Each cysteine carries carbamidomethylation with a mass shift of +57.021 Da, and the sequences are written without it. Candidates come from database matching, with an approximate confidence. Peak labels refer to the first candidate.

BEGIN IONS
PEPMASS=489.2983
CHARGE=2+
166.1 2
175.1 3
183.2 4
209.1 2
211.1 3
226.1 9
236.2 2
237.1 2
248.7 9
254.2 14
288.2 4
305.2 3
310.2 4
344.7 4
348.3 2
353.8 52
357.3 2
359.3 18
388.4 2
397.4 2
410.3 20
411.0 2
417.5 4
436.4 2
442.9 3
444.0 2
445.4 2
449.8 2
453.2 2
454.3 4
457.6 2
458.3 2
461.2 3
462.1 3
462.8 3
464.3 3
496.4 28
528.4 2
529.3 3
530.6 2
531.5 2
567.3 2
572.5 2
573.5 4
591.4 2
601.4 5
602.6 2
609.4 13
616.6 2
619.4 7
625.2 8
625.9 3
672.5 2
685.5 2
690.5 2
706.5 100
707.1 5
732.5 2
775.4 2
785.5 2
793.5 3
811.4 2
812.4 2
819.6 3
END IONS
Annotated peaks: y_1 (175.1), y_4(2+) (248.7), b_3-H2O (254.2), y_2 (288.2), y_5(2+) (305.2), y_6(2+) (353.8), y_3 (359.3), y_7(2+) (410.3), a_5 (454.3), b_5-H2O (464.3), y_4 (496.4), b_6-H2O (601.4), b_6-H2O isotope (602.6), y_5 (609.4), b_6 (619.4), b_7-H2O (672.5), y_6 (706.5), y_7 (819.6)
Assignment: GTLPLHALR
How sure: high
Alternative assignments: n/a
Mods: none | Molecular formula: C44H76N14O11 | Monoisotopic mass: 976.5818 Da | Explained intensity: 70% | Bonds covered: 7 of 8 | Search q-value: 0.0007 | Precursor neutral mass: 976.582 Da | Stretches of unproven order: G1-T2

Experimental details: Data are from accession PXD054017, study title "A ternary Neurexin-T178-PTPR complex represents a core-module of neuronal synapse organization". Organisms in this study: Mus musculus and Rattus norvegicus. Conditions of this sample: material: brain membrane fraction; treatment: affinity purification with anti-NRX1A; method: Orbitrap Elite, CID top10. Cleavage enzyme: trypsin. Fragment tolerance: 0.5 m/z.